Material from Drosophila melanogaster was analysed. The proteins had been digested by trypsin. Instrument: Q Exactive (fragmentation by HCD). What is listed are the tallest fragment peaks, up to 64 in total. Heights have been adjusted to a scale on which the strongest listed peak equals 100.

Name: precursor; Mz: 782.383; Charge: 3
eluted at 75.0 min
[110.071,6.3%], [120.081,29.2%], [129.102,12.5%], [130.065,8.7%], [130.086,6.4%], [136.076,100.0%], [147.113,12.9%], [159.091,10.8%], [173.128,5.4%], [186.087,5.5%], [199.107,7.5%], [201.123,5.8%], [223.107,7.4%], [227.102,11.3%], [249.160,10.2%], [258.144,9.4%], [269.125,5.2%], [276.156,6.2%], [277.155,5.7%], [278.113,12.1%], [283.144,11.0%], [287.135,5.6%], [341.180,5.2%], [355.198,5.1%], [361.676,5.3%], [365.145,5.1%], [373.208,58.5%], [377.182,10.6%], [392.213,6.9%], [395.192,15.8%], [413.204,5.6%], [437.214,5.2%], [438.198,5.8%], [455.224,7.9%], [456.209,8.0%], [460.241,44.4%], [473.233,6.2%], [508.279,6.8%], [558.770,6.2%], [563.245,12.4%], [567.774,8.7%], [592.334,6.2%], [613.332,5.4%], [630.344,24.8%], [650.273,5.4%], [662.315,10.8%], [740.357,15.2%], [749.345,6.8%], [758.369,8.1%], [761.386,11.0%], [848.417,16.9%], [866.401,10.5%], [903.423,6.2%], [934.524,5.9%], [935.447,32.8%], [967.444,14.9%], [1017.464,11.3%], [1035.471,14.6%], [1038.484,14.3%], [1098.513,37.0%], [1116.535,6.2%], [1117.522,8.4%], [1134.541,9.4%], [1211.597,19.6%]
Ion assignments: 147.113 [y1], 276.156 [y2], 373.208 [y3], 460.241 [y4], 630.344 [y6], 761.386 [y7], 848.417 [y8], 935.447 [y9], 1098.513 [y10], 1211.597 [y11], 186.087 [b2], 287.135 [b3], 473.233 [b5], 758.369 [b8], 1035.471 [b10], 1134.541 [b11], 129.102 [y1-H2O], 130.086 [y1-NH3], 258.144 [y2-H2O], 355.198 [y3-H2O], 269.125 [b3-H2O], 455.224 [b5-H2O], 456.209 [b5-NH3], 740.357 [b8-H2O], 903.423 [b9-H2O], 1017.464 [b10-H2O], 1116.535 [b11-H2O], 1117.522 [b11-NH3], 173.128 [int(TV-CO)], 199.107 [int(PT)], 201.123 [int(TV)], 227.102 [int(PE)], 249.160 [int(LY-CO)], 277.155 [int(LY)], 278.113 [int(YN)], 365.145 [int(SYN)], 377.182 [int(YNV)], 563.245 [int(PTSYN)], 662.315 [int(PTSYNV)], 136.076 [Imm-Y]
Peptide candidates: {"QGTVSPTSYNVLYSSMGLSPEK": "99%"}
Backbone bonds with an ion: 15 of 21; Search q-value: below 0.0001; Order not shown by the fragments: Q1-G2, V4-S5, P6-S8, Y9-N10, G17-L18